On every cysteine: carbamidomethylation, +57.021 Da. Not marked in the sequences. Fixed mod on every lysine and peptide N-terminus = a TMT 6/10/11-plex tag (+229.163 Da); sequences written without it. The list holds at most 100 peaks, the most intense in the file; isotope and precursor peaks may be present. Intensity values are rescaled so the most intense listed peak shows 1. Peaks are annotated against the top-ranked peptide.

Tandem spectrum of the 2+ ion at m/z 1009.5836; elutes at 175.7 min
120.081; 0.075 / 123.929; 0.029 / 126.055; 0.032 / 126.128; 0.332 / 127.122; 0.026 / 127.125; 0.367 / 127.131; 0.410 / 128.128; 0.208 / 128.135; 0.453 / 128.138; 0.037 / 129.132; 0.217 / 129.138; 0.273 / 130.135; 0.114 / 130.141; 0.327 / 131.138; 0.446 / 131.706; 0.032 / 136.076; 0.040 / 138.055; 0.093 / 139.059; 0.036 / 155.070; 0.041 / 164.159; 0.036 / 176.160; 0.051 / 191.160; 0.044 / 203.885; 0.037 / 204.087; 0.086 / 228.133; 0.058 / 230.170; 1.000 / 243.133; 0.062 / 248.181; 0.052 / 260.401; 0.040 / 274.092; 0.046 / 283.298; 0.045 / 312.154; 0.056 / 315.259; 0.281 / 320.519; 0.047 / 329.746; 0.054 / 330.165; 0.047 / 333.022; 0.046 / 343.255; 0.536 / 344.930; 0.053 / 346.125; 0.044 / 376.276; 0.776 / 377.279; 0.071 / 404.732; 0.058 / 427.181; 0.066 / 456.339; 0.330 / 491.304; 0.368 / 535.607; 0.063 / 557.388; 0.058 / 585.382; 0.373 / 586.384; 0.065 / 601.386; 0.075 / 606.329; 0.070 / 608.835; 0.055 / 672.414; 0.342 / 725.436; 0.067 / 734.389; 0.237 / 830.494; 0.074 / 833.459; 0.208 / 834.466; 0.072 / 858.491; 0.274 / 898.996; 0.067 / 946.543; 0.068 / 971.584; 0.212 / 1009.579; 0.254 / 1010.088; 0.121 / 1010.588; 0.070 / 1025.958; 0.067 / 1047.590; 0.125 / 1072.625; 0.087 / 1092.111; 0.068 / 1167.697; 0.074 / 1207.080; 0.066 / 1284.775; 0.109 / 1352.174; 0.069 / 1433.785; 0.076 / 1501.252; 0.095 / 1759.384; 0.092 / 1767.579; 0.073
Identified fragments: 126.128 [reporter ion]; 127.122 [reporter ion]; 127.125 [reporter ion]; 127.131 [reporter ion]; 128.128 [reporter ion]; 128.135 [reporter ion]; 128.138 [reporter ion]; 129.132 [reporter ion]; 129.138 [reporter ion]; 130.135 [reporter ion]; 130.141 [reporter ion]; 131.138 [reporter ion]; 228.133 [internal VQ]; 230.170 [tag ion]; 243.133 [internal LE]; 312.154 [internal LES-H2O]; 315.259 [a1+]; 330.165 [internal LES]; 343.255 [b1+]; 376.276 [y1+]; 377.279 [y1+ iso1]; 456.339 [b2+]; 491.304 [y2+]; 557.388 [a3+]; 585.382 [b3+]; 586.384 [b3+ iso1]; 606.329 [y3+]; 672.414 [b4+]; 734.389 [y4+]; 830.494 [a5+]; 833.459 [y5+]; 834.466 [y5+ iso1]; 858.491 [b5+]; 946.543 [y6+]; 971.584 [b6+]; 1009.579 [precursor++]; 1010.088 [precursor++ iso1]; 1010.588 [precursor++ iso2]; 1047.590 [y7+]; 1072.625 [b7+]; 1167.697 [b8-H2O+]; 1284.775 [b9+]; 1433.785 [y10+]
Suggested sequence: LLESWLTLVQDDK
Chance of being right: 99%
Elemental formula: C87[13C]8H154N18[15N]2O27
Calculated monoisotopic mass: 2017.1501 Da
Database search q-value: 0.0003
Observed mass: 2017.153 Da

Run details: In terms of species, the sample is from Homo sapiens. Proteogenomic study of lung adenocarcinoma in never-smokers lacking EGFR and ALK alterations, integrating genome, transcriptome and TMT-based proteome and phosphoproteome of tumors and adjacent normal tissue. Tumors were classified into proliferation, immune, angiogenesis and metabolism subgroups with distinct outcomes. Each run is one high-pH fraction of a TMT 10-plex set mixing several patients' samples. The sample: material: lung tissue; clinical group: never-smoker lung adenocarcinoma without EGFR or ALK alteration; extract: tryptic peptides, high-pH reversed-phase fraction, global proteome; fraction: 12. The protein sample was treated with trypsin for digestion. The instrument was Q Exactive, and the fragmentation method was HCD.